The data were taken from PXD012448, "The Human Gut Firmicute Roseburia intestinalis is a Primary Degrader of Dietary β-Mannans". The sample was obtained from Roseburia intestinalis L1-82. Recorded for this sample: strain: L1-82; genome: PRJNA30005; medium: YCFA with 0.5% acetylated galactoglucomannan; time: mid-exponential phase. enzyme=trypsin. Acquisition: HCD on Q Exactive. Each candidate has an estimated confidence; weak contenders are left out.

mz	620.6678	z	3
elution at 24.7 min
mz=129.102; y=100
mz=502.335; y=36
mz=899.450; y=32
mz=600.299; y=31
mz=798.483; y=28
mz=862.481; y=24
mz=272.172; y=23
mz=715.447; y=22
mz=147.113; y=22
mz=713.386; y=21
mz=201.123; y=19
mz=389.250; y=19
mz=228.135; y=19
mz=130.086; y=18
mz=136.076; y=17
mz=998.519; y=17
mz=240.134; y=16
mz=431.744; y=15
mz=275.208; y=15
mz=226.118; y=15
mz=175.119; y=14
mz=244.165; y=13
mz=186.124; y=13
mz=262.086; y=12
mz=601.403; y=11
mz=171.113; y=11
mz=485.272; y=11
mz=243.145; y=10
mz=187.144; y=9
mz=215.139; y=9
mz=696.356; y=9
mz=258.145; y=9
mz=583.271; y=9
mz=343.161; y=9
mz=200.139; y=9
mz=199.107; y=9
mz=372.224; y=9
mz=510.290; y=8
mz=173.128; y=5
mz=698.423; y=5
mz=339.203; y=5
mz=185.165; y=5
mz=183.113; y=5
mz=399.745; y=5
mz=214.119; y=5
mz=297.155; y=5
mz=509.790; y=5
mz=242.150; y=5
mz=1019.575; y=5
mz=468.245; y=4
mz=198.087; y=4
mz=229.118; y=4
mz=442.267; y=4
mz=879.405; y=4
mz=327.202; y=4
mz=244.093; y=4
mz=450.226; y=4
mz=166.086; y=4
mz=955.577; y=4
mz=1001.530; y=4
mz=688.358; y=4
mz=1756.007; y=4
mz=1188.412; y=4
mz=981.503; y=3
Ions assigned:
  129.102 y(1)-H2O
  130.086 y(1)-NH3
  147.113 y(1)
  186.124 internal-NV-CO
  200.139 internal-NL-CO
  201.123 internal-LD-CO
  214.119 internal-NV
  228.135 internal-NL
  229.118 internal-LD
  240.134 b(2)-H2O
  243.145 internal-NK
  244.093 internal-EN
  258.145 b(2)
  262.086 internal-M[+15.9949]N
  275.208 y(2)
  327.202 internal-NVL
  343.161 internal-NLD
  372.224 y(3)-NH3
  389.250 y(3)
  399.745 y(7)-CH4SO++
  431.744 y(7)++
  450.226 b(8)++
  468.245 b(4)-NH3
  485.272 b(4)
  502.335 y(4)
  509.790 y(9)++
  583.271 b(5)-NH3
  600.299 b(5)
  601.403 y(5)
  696.356 b(6)-NH3
  698.423 y(6)-NH3
  713.386 b(6)
  715.447 y(6)
  798.483 y(7)-CH4SO
  862.481 y(7)
  899.450 b(8)
  998.519 b(9)
Best candidate: KENLDIEGVM[+15.9949]NVLNKK
Confidence: secure, 99%
Modifications: oxidation on M10
Formula: C79H138N22O27S
Calculated monoisotopic mass: 1858.9822 Da
Error: -0.4 ppm
Intensity explained: 75%
Cleavages seen: 13 of 15
From protein: Acetate kinase (ackA, C7GEX0)
Position in protein: 255-270
Precursor neutral mass: 1858.982 Da
Order not fixed by the main ion series: K1-E2, N3-L4